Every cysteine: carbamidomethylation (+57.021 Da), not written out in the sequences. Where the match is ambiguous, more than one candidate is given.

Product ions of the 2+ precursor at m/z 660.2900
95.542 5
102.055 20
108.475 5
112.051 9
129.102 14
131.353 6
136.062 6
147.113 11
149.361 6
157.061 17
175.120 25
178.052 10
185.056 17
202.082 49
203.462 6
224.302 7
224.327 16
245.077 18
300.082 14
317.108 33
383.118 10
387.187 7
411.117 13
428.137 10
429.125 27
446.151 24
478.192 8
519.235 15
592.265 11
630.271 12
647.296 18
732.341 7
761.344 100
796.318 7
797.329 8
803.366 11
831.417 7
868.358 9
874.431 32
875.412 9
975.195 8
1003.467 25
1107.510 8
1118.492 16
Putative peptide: SNDEINQNEEK
Conf.: almost certain
Mods: none
Molecular formula: C51H82N16O25
Theoretical neutral mass: 1318.5637 Da
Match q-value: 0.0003
Precursor neutral mass: 1318.565 Da
Marked peaks: 102.055 -> imm E, 129.102 -> y1-H2O, 147.113 -> y1, 185.056 -> b2-NH3, 202.082 -> b2, 245.077 -> int(DE), 300.082 -> b3-NH3, 317.108 -> b3, 387.187 -> y3-H2O, 428.137 -> b4-H2O, 429.125 -> b4-NH3, 446.151 -> b4, 519.235 -> y4, 630.271 -> y5-NH3, 647.296 -> y5, 761.344 -> y6, 874.431 -> y7, 1003.467 -> y8, 1118.492 -> y9

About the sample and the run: Species listed for the study: Chlamydomonas reinhardtii and Saccharomyces cerevisiae. Recorded for this sample: material: cell lysate; medium: full medium with 2% glucose; extract: GFP-Trap co-immunoprecipitation, on-bead tryptic digest. The proteins were cleaved with trypsin. Analysis was carried out on Q Exactive HF. The software merged each recognised isotope cluster into one peak at charge 1.